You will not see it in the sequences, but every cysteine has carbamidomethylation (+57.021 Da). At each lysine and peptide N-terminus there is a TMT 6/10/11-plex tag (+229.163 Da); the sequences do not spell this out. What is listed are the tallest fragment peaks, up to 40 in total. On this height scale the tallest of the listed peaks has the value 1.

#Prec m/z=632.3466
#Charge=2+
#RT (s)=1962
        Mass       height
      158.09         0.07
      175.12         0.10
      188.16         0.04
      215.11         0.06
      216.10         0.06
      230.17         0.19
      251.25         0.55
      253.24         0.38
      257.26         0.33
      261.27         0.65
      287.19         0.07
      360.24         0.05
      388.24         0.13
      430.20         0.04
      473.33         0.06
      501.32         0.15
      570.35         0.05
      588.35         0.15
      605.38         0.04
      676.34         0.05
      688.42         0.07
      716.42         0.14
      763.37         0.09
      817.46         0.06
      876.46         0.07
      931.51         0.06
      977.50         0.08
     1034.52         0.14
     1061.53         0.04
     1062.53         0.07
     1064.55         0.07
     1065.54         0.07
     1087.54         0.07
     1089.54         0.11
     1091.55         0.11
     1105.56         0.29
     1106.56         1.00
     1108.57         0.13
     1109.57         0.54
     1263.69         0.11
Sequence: GTISQTNTGR
Match probability: 99%
Monoisotopic mass: 1262.6782 Da
Error: +0.4 ppm
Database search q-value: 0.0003
Source protein: Mannose receptor, C type (MGAL_10B012859, A0A8B6HBZ2)
Location: 430-439
Precursor neutral mass: 1262.679 Da
Identified fragments: 230.17: whole tag, 501.32: b3, 588.35: b4, 716.42: b5, 388.24: b2, 1263.69: precursor, 175.12: y1, 763.37: y7, 977.50: y9, 287.19: b1, 688.42: a5, 876.46: y8, 158.09: y1-NH3, 473.33: a3, 817.46: b6, 931.51: b7, 215.11: y2-NH3, 676.34: y6, 570.35: b4-H2O, 360.24: a2, 430.20: y4-NH3

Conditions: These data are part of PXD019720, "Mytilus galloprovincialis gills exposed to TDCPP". Organism: Mytilus galloprovincialis. Recorded for this sample: run type: fraction series; material: gills; mixed conditions: control, solvent control (acetone) and TDCPP 10 µg/L at 7 and 28 days; extract: high pH reversed-phase peptide fraction; fraction: fraction 4. The enzyme used for digestion was trypsin. The measurements were made on LTQ Orbitrap Elite.